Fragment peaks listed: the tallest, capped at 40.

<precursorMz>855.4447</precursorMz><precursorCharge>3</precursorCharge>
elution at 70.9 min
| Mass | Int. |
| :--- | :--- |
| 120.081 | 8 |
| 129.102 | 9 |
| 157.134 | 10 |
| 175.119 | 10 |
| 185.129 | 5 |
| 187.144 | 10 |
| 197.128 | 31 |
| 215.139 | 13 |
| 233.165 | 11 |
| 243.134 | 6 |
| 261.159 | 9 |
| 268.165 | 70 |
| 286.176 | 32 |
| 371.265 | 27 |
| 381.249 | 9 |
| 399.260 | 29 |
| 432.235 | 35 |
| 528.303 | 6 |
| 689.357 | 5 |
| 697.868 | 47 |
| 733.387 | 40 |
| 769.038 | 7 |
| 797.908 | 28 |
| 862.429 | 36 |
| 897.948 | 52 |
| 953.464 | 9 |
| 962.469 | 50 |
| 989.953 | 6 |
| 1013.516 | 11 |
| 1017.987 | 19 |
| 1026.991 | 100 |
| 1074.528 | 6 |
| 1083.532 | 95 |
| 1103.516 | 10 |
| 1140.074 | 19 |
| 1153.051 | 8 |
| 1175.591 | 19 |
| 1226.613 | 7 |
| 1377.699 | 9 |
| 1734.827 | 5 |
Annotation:
y1	175.119
y3	432.235
y8	1013.516
y12²⁺	697.868
y13²⁺	733.387
y14²⁺	797.908
y15²⁺	862.429
y16²⁺	897.948
y17²⁺	962.469
y18²⁺	1026.991
y19²⁺	1083.532
y20²⁺	1140.074
y21²⁺	1175.591
b2	215.139
b3	286.176
b4	399.260
y12-NH3²⁺	689.357
y17-H2O²⁺	953.464
y18-H2O²⁺	1017.987
y19-H2O²⁺	1074.528
b2-H2O	197.128
b3-H2O	268.165
b4-H2O	381.249
b14-H2O	1377.699
a2	187.144
a4	371.265
internal-AI-CO	157.134
internal-AI	185.129
internal-IE	243.134
Rank 1: LTAIIEEAEEAPGARPQLQDAWR
How sure: confident
Other possibilities: n/a
Modified residues: none; Chemical formula: C112H178N32O37; Matched intensity: 91%; Bonds covered: 13 of 22; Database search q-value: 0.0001; From protein: Epiplakin (EPPK1, P58107); Taxon: Homo sapiens; Measured neutral mass: 2563.312 Da; Stretches of unproven order: L1-T2, P12-R15, P16-D20, A21-W22

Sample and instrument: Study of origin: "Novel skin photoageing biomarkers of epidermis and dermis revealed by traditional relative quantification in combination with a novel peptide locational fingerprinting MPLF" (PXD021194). The sample material stems from Homo sapiens. Enzyme: trypsin. Instrument for these spectra: Q Exactive.